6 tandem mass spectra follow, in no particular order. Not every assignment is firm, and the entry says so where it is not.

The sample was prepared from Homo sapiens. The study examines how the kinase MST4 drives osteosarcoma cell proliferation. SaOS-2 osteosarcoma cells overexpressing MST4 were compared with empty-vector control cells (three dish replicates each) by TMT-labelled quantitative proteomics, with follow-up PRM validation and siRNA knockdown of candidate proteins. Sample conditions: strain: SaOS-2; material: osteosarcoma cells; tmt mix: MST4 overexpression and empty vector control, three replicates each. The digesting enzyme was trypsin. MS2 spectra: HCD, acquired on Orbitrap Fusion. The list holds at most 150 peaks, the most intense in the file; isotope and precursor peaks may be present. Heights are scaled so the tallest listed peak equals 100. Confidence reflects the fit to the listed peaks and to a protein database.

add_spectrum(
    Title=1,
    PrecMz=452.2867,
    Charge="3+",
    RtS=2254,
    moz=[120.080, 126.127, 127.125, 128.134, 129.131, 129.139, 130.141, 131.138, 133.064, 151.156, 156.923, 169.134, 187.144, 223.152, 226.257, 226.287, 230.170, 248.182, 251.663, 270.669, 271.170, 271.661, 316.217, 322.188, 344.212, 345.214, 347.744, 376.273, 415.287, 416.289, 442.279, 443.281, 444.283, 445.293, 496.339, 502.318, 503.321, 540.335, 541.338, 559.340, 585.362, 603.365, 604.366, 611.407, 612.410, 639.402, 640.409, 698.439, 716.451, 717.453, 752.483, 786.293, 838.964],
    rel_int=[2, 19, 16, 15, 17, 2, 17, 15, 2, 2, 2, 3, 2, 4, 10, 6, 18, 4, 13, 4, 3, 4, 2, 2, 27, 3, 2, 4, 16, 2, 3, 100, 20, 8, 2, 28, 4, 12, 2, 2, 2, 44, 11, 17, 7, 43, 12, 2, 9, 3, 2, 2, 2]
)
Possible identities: {"(+229.16)-NVPVITGS(-18.01)K(+229.16)": "90%"}
Protein match: Prohibitin 1 (PHB1, P35232)
Assigned peaks: 443.28 -> b2, 603.37 -> y4, 639.40 -> b4, 502.32 -> y3, 344.21 -> b1, 444.28 -> b2 isotope, 126.13 -> tag reporter, 230.17 -> cleaved tag, 129.13 -> tag reporter, 130.14 -> tag reporter, 611.41 -> a4, 127.13 -> tag reporter, 415.29 -> a2, 128.13 -> tag reporter, 131.14 -> tag reporter, 251.66 -> y3 2+, 640.41 -> b4 isotope, 540.34 -> b3, 604.37 -> y4 isotope, 716.45 -> y5, 445.29 -> y2, 612.41 -> a4 isotope, 376.27 -> y1, 503.32 -> y3 isotope, 223.15 -> y2 2+, 345.21 -> b1 isotope, 717.45 -> y5 isotope, 316.22 -> a1, 752.48 -> b5, 416.29 -> a2 isotope, 541.34 -> b3 isotope, 698.44 -> y5-H2O, 129.14 -> tag reporter

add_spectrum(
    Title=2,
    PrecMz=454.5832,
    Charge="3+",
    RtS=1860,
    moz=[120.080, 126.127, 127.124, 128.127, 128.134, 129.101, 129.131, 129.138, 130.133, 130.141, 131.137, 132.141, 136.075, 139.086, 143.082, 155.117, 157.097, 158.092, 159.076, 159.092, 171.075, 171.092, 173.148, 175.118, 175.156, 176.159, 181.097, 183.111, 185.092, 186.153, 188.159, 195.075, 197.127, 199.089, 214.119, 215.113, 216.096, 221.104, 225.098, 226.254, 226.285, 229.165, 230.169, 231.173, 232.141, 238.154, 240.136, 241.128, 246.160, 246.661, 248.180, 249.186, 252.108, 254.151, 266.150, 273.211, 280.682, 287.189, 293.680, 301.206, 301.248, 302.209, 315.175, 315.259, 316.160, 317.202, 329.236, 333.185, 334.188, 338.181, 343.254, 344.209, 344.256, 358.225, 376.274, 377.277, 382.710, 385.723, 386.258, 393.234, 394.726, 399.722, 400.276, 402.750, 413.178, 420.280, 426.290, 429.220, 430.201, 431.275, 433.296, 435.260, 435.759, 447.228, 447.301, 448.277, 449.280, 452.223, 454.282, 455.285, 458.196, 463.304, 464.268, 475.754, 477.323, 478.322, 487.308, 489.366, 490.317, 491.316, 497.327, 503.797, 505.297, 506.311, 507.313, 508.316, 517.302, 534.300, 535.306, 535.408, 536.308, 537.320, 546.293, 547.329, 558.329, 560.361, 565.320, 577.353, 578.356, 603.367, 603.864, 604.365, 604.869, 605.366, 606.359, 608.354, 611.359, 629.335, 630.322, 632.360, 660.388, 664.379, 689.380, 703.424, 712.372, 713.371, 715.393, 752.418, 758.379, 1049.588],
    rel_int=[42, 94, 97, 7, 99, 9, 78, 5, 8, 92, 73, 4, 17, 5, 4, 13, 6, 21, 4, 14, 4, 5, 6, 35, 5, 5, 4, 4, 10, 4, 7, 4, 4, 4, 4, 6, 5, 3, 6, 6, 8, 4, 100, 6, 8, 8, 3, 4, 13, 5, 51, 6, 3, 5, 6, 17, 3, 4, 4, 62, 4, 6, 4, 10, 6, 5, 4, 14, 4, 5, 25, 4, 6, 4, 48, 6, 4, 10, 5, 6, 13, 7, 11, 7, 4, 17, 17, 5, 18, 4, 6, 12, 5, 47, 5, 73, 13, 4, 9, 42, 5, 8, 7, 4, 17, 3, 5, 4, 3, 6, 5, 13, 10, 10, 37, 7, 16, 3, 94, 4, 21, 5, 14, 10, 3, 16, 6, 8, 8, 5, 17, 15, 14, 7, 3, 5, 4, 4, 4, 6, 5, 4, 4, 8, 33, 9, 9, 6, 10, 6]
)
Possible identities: none found

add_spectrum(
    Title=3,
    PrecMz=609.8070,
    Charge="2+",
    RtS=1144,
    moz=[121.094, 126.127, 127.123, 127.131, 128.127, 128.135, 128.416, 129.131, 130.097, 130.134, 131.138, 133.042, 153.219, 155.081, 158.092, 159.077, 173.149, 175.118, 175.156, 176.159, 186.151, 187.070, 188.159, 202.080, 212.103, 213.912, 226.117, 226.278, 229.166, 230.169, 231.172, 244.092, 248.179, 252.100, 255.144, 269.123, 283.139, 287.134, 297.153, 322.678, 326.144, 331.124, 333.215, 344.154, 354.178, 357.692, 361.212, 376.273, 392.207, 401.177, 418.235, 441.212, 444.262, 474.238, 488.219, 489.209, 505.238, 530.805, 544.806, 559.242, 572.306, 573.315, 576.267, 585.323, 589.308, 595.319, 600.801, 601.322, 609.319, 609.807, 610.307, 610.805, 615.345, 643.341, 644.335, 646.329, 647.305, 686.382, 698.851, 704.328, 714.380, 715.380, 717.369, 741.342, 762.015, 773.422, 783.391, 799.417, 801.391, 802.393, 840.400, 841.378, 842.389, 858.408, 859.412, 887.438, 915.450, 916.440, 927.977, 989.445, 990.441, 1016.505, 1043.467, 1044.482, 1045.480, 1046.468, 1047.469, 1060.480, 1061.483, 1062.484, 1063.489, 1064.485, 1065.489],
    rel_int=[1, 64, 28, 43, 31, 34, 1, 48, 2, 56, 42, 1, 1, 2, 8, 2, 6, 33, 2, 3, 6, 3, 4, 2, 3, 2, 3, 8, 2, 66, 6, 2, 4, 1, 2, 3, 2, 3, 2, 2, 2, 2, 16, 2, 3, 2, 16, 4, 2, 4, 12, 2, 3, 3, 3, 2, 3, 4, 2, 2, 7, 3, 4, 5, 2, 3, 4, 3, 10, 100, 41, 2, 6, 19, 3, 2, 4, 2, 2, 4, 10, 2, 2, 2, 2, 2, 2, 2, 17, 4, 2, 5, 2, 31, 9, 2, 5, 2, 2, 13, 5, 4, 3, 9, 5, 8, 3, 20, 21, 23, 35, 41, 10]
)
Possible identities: {"(+229.16)-MGPGAASGGER": "99%"}
Assigned peaks: 609.81 -> precursor 2+, 230.17 -> cleaved tag, 126.13 -> tag reporter, 130.13 -> tag reporter, 129.13 -> tag reporter, 127.13 -> tag reporter, 131.14 -> tag reporter, 610.31 -> precursor 2+ isotope, 128.14 -> tag reporter, 175.12 -> y1, 128.13 -> tag reporter, 858.41 -> y10, 127.12 -> tag reporter, 643.34 -> b5, 801.39 -> y9, 333.22 -> a1, 361.21 -> b1, 418.24 -> b2, 714.38 -> b6, 859.41 -> y10 isotope, 1044.48 -> b10, 158.09 -> y1-NH3, 572.31 -> b4, 615.35 -> a5, 231.17 -> cleaved tag isotope, 915.45 -> b9, 841.38 -> y10-NH3, 1045.48 -> b10 isotope, 401.18 -> y4-NH3, 802.39 -> y9 isotope, 647.31 -> y7, 600.80 -> precursor-H2O 2+, 576.27 -> y6, 704.33 -> y8, 1016.51 -> a10, 505.24 -> y5, 573.32 -> b4 isotope, 212.10 -> int. GPG, 488.22 -> y5-NH3, 287.13 -> y2-NH3, 226.12 -> int. PGA, 715.38 -> b6 isotope, 283.14 -> int. GPGA, 344.15 -> y3-NH3, 297.15 -> int. PGAA, 686.38 -> a6, 840.40 -> y10-H2O, 559.24 -> y6-NH3, 441.21 -> int. PGAASG, 610.81 -> precursor 2+ 2nd isotope, 202.08 -> int. SGG, 842.39 -> y10-NH3 isotope, 331.12 -> int. SGGE, 244.09 -> int. GGE, 783.39 -> b7-H2O

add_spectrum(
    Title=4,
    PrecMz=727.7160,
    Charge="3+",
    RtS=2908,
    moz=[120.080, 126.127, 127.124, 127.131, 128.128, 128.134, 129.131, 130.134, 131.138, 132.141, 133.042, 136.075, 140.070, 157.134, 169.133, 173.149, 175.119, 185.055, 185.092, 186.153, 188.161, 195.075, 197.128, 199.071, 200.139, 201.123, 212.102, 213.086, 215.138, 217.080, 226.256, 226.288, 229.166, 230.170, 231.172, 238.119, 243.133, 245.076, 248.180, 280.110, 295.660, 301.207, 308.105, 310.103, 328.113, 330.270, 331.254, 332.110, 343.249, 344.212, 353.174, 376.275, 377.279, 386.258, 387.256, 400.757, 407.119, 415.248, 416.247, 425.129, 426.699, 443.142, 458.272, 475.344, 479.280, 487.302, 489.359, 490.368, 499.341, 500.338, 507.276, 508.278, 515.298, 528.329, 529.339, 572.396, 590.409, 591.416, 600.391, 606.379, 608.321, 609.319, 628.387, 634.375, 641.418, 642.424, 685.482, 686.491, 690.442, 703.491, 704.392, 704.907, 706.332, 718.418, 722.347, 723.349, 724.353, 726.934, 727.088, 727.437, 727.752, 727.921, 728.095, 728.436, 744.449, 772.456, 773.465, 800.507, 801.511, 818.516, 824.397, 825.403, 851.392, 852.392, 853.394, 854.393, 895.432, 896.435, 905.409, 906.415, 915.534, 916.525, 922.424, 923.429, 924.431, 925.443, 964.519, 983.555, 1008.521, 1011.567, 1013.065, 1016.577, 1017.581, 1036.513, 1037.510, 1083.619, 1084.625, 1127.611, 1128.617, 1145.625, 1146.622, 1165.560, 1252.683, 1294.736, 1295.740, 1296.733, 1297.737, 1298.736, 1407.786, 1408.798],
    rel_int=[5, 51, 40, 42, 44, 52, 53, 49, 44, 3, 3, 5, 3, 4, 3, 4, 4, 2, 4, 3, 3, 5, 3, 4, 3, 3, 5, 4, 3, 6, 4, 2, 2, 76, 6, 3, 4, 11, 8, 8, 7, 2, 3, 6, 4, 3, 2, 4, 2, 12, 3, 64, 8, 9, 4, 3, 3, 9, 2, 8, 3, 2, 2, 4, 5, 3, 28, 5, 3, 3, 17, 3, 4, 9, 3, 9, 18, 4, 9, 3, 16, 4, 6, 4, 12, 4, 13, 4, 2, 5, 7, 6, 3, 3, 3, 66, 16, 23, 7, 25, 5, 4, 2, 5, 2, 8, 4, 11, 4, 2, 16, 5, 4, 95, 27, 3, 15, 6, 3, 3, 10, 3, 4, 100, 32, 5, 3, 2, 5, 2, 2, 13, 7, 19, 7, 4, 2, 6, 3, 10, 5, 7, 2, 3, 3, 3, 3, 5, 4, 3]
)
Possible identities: no peptide assigned

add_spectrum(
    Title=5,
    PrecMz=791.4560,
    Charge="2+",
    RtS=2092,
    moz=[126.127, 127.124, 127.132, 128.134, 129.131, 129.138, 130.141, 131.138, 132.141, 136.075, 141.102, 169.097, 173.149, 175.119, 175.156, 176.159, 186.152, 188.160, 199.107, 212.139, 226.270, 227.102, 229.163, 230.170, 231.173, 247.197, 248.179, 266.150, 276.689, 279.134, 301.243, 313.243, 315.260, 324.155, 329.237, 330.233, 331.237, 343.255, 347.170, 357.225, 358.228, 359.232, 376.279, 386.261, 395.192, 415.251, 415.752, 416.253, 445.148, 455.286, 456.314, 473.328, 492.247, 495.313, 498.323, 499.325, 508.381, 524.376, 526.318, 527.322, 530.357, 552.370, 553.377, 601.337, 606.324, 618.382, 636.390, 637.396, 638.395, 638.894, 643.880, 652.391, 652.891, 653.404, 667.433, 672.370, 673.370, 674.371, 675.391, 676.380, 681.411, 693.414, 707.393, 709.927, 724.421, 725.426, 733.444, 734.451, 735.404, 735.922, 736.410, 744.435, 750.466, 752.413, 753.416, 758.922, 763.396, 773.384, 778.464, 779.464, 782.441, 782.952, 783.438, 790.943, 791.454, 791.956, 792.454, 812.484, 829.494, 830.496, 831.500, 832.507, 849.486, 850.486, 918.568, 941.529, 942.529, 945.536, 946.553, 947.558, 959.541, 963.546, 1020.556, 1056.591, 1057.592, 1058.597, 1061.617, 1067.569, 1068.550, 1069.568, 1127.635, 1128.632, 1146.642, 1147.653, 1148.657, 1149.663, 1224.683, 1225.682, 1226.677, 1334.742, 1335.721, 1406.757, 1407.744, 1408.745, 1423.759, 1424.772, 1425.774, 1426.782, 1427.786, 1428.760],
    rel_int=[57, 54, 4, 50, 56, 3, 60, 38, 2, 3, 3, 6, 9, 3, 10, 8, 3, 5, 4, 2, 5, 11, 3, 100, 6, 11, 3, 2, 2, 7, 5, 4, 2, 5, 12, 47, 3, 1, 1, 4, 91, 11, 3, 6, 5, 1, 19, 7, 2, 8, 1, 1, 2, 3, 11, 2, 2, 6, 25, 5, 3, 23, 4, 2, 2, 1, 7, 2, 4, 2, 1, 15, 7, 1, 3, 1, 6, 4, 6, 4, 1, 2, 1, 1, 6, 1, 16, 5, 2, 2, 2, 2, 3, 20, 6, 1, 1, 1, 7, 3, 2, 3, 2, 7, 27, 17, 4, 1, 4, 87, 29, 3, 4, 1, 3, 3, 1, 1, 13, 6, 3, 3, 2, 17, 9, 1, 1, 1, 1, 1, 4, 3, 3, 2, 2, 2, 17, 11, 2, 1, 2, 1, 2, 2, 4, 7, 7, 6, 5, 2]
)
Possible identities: {"(+229.16)-QPAPEPPK(+229.16)PY": "99%"}
Protein match: Serine/arginine repetitive matrix protein 2 (SRRM2, Q9UQ35)
Assigned peaks: 230.17 -> cleaved tag, 358.23 -> b1, 830.50 -> y5, 130.14 -> tag reporter, 126.13 -> tag reporter, 129.13 -> tag reporter, 127.12 -> tag reporter, 128.13 -> tag reporter, 330.23 -> a1, 131.14 -> tag reporter, 831.50 -> y5 isotope, 791.45 -> precursor 2+, 526.32 -> b3, 552.37 -> int. PPK(+229.16), 752.41 -> b5, 415.75 -> y5 2+, 1056.59 -> y7, 791.96 -> precursor 2+ isotope, 1224.68 -> y9, 733.44 -> y4, 652.39 -> b8 2+, 359.23 -> b1 isotope, 498.32 -> a3, 227.10 -> int. PE, 1225.68 -> y9 isotope, 1057.59 -> y7 isotope, 455.29 -> b2, 636.39 -> y3, 416.25 -> y5 2+ isotope, 778.46 -> int. PEPPK(+229.16), 652.89 -> b8 2+ isotope, 279.13 -> y2, 169.10 -> int. PA, 753.42 -> b5 isotope, 231.17 -> cleaved tag isotope, 724.42 -> a5, 395.19 -> int. PAPE, 324.16 -> int. PEP, 527.32 -> b3 isotope, 734.45 -> y4 isotope, 553.38 -> int. PPK(+229.16) isotope, 199.11 -> int. PE-CO, 792.45 -> precursor 2+ 2nd isotope, 1127.64 -> y8, 127.13 -> tag reporter, 141.10 -> int. PA-CO, 331.24 -> a1 isotope, 941.53 -> y6-H2O, 129.14 -> tag reporter, 959.54 -> y6, 136.08 -> imm Y, 779.46 -> int. PEPPK(+229.16) isotope, 832.51 -> y5 2nd isotope, 1128.63 -> y8 isotope, 492.25 -> int. PAPEP, 132.14 -> tag reporter isotope, 637.40 -> y3 isotope, 266.15 -> int. PAP, 1226.68 -> y9 2nd isotope, 499.33 -> a3 isotope, 725.43 -> a5 isotope, 618.38 -> y3-H2O, 942.53 -> y6-H2O isotope, 643.88 -> b8-NH3 2+, 1058.60 -> y7 2nd isotope, 681.41 -> int. EPPK(+229.16)

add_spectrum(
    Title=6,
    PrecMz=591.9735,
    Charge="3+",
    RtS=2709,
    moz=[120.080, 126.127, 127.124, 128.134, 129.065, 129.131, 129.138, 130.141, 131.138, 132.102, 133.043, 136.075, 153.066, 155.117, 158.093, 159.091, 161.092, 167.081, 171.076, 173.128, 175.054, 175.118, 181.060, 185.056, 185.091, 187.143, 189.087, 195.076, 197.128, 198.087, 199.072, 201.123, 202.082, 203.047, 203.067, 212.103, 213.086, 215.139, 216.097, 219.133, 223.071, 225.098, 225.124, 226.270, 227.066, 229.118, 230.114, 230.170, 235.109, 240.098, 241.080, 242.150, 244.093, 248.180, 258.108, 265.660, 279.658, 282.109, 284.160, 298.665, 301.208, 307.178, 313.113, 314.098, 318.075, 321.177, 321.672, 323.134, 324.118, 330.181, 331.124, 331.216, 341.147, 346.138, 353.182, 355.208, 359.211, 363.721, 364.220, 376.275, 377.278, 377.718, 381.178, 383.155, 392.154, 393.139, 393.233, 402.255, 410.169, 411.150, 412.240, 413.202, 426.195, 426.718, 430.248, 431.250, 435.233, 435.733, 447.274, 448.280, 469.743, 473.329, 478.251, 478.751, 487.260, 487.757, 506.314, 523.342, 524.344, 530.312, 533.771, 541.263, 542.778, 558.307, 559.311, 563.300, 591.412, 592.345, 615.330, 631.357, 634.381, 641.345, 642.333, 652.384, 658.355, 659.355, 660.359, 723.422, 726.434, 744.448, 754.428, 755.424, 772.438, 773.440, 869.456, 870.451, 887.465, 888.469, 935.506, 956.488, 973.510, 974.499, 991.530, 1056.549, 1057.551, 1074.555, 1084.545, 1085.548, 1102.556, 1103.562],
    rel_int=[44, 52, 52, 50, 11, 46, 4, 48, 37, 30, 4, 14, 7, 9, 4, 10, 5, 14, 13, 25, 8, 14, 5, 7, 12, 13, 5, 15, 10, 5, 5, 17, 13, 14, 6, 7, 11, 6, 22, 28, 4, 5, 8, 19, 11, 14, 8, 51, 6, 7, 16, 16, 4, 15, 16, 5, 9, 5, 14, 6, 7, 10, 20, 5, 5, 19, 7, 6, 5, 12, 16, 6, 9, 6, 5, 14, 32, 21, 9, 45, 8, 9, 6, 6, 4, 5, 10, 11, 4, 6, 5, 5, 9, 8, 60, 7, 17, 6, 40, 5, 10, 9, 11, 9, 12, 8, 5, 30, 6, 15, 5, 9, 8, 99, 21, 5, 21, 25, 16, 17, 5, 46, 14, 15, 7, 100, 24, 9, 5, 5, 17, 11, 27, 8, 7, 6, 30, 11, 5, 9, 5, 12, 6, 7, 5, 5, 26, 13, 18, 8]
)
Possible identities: none found